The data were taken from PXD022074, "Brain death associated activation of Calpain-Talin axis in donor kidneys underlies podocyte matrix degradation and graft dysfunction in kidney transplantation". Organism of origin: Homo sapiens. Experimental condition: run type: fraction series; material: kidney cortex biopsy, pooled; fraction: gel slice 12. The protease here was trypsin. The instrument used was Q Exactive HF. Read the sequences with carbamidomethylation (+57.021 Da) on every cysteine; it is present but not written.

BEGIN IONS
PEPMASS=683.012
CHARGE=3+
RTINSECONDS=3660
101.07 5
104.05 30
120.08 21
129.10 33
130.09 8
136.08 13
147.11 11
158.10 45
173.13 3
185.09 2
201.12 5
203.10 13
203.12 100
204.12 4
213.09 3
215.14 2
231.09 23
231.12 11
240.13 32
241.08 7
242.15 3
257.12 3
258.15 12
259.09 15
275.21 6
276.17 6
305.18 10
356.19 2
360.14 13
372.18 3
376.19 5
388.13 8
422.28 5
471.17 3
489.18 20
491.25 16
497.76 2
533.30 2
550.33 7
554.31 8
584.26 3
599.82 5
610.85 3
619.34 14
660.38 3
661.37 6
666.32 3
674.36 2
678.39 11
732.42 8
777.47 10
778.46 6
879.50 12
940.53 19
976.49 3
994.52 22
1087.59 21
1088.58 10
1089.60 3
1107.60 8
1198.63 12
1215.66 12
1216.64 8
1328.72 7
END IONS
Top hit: MVTEEEIQFYVQQFKK - 99%
Share of listed intensity explained: 60%
Protein: Bifunctional epoxide hydrolase 2 (EPHX2, P34913)
Position in protein: 441-456
Protein's organism: Homo sapiens
Observed mass: 2046.014 Da
Order taken from the database: M1-V2, T3-E6
Fragment annotation: 101.07 = imm(Q) | 104.05 = imm(M) | 120.08 = imm(F) | 129.10 = y1-H2O | 130.09 = y1-NH3 | 136.08 = imm(Y) | 147.11 = y1 | 173.13 = int(VT-CO) | 201.12 = int(VT) | 203.12 = a2 | 231.12 = b2 | 241.08 = int(EE-H2O) | 242.15 = int(IQ) | 257.12 = int(QQ) | 259.09 = int(EE) | 275.21 = y2 | 276.17 = int(FK) | 356.19 = int(VQQ) | 360.14 = int(TEE) | 372.18 = int(EEI) | 388.13 = int(EEE) | 422.28 = y3 | 489.18 = int(TEEE) | 533.30 = y4-NH3 | 550.33 = y4 | 599.82 = y9-NH3(2+) | 661.37 = y5-NH3 | 678.39 = y5 | 777.47 = y6 | 940.53 = y7 | 1087.59 = y8 | 1198.63 = y9-NH3 | 1215.66 = y9 | 1328.72 = y10
Likely also present: GSLLDFLKGETGK (2+), giving 258.15 = b3 | 305.18 = y3 | 491.25 = y5 | 619.34 = y6 | 879.50 = y8 | 994.52 = y9 | 1107.60 = y10